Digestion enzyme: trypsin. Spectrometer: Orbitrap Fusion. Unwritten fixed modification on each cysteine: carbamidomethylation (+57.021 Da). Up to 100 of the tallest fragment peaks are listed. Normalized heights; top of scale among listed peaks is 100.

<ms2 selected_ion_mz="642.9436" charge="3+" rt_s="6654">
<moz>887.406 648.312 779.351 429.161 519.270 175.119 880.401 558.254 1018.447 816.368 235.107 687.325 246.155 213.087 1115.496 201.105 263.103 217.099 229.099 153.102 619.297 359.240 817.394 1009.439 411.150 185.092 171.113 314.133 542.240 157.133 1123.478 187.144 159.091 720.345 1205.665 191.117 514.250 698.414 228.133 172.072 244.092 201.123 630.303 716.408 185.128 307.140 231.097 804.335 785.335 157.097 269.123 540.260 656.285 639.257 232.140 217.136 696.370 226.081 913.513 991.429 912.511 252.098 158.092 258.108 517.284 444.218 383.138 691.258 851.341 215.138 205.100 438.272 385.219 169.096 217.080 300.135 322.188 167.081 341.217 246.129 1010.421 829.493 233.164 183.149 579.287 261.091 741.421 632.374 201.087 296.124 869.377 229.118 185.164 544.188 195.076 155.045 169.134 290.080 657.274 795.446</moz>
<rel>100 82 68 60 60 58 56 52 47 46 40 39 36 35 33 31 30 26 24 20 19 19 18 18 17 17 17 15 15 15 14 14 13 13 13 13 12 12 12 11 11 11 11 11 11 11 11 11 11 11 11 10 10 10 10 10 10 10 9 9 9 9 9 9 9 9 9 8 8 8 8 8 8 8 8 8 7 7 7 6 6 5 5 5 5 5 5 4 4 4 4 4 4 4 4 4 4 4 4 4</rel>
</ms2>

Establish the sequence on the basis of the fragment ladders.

Precursor neutral mass is 1925.809 Da (m/z 642.9436, charge state 3+).

y-ion ladder, read starting at the C-terminus, from H2O plus a proton (19.018):
y1 175.119: +156.101 = R
y2 246.155: +71.036 = A
y3 359.240: +113.085 = L/I
y4 519.270: +160.030 = C(+57.02)
y5 648.312: +129.042 = E
y6 779.351: +131.039 = M
y7 880.401: +101.050 = T
y8 1009.439: +129.038 = E
y9 1123.478: +114.039 = N
From the final y ion to the whole peptide (MH+): 803.34 = a gap (residues unknown)

b series, reading in from the N-terminus, initial value a proton (1.007):
b2 263.103: +262.096 = tentatively D + F, or M + M, order unknown
b? 691.258: +428.155 = a gap (residues unknown)
b? 804.335: +113.077 = L/I

Together the steps give [262.096 Da][428.155 Da]LNETMECLAR, with each open stretch written as its mass. L is written for L/I.

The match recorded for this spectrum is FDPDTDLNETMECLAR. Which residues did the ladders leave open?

- FD: calculated 262.095, observed 262.096
- PDTD: calculated 428.154, observed 428.155
Its calculated mass is 1925.814 Da, and the precursor gives 1925.809.

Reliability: 0.99
Marked peaks: y1 +R = 175.119; y2 +A = 246.155; y3 +L = 359.240; y4 +C = 519.270; y5 +E = 648.312; y6 +M = 779.351; y7 +T = 880.401; y8 +E = 1009.439; y9 +N = 1123.478; b2 +FD = 263.103; b6 = 691.258; b7 +L = 804.335; y1-NH3 = 158.092; y5-H2O = 630.303; y8-H2O = 991.429; a2 = 235.107; int PDT-H2O = 296.124; int PDT = 314.133; int DPDT = 429.161; int PDTDLN = 656.285
Probably mixed in: GNPMAEFSMFR [z=2] - b2 = 172.072; b3 = 269.123; y2 = 322.188; y4 = 540.260; y5 = 687.325; y6 = 816.368; y7 = 887.406; y8 = 1018.447; y9 = 1115.496